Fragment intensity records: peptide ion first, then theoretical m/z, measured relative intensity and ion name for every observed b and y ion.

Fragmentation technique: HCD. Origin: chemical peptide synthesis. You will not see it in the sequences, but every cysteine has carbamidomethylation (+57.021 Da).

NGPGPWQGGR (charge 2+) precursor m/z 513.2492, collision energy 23
172.072|46 "b2"
175.119|20 "y1"
269.124|30 "b3"
289.162|135 "y3"
326.146|48 "b4"
350.680|168 "y6^2"
417.220|69 "y4"
427.717|999 "y8^2"
456.228|303 "y9^2"
603.300|22 "y5"
700.353|246 "y6"
757.374|110 "y7"
854.427|66 "y8"

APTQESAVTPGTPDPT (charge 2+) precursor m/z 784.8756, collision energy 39
120.066|10 "y1"
169.097|50 "b2"
217.118|999 "y2"
270.145|41 "b3"
332.145|75 "y3"
398.203|41 "b4"
429.198|146 "y4"
527.246|53 "b5"
530.246|17 "y5"
614.278|70 "b6"
684.320|47 "y7"
685.315|54 "b7"
784.384|23 "b8"
785.368|46 "y8"

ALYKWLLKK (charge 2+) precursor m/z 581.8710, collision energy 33
147.113|662 "y1"
185.128|436 "b2"
275.208|567 "y2"
348.192|124 "b3"
388.229|31 "b6^2"
388.292|313 "y3"
408.279|136 "y6^2"
476.287|119 "b4"
489.810|638 "y7^2"
501.376|274 "y4"
546.352|302 "y8^2"
662.366|290 "b5"
687.455|999 "y5"
775.450|462 "b6"
815.550|729 "y6"
888.534|350 "b7"
978.614|931 "y7"
1016.629|62 "b8"
1091.698|36 "y8"

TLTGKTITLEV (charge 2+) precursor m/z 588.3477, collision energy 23
118.086|186 "y1"
215.139|943 "b2"
247.129|284 "y2"
316.187|136 "b3"
358.221|4 "b7^2"
360.213|81 "y3"
373.208|7 "b4"
408.745|51 "b8^2"
461.261|66 "y4"
465.287|89 "b9^2"
481.282|55 "y9^2"
501.303|84 "b5"
529.808|268 "b10^2"
537.824|10 "y10^2"
574.345|10 "y5"
602.351|68 "b6"
675.392|10 "y6"
715.435|263 "b7"
803.487|20 "y7"
816.483|275 "b8"
860.509|160 "y8"
929.567|479 "b9"
961.556|999 "y9"
1058.609|243 "b10"
1074.641|8 "y10"

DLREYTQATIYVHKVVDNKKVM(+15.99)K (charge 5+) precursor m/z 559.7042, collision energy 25
147.113|25 "y1"
229.118|38 "b2"
339.166|33 "b5^2"
382.228|119 "y6^2"
389.690|219 "b6^2"
447.927|26 "y11^3"
453.719|108 "b7^2"
489.238|63 "b8^2"
514.262|52 "b4"
535.304|211 "y13^3"
538.810|22 "y9^2"
539.762|32 "b9^2"
572.999|273 "y14^3"
602.858|28 "y10^2"
606.682|691 "y15^3"
630.361|999 "y16^3"
671.387|69 "y11^2"
673.047|202 "y17^3"
677.325|236 "b5"
720.921|61 "y12^2"
778.373|162 "b6"
802.453|187 "y13^2"
858.995|34 "y14^2"
906.432|78 "b7"
909.519|28 "y15^2"

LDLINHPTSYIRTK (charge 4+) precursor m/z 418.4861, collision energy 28
147.113|60 "y1"
229.118|400 "b2"
248.160|11 "y2"
259.176|20 "y4^2"
322.519|55 "y8^3"
340.708|35 "y5^2"
342.202|36 "b3"
368.205|32 "y9^3"
384.224|23 "y6^2"
404.262|68 "y3"
406.219|84 "y10^3"
434.748|33 "y7^2"
443.914|135 "y11^3"
475.261|8 "b12^3"
481.609|200 "y12^3"
483.274|330 "y8^2"
496.264|8 "b9^2"
508.944|13 "b13^3"
517.346|124 "y4"
519.951|61 "y13^3"
551.804|285 "y9^2"
608.825|716 "y10^2"
634.338|11 "b11^2"
665.367|999 "y11^2"
680.409|76 "y5"
721.909|24 "y12^2"
767.441|110 "y6"
868.489|80 "y7"
965.541|524 "y8"
1102.600|15 "y9"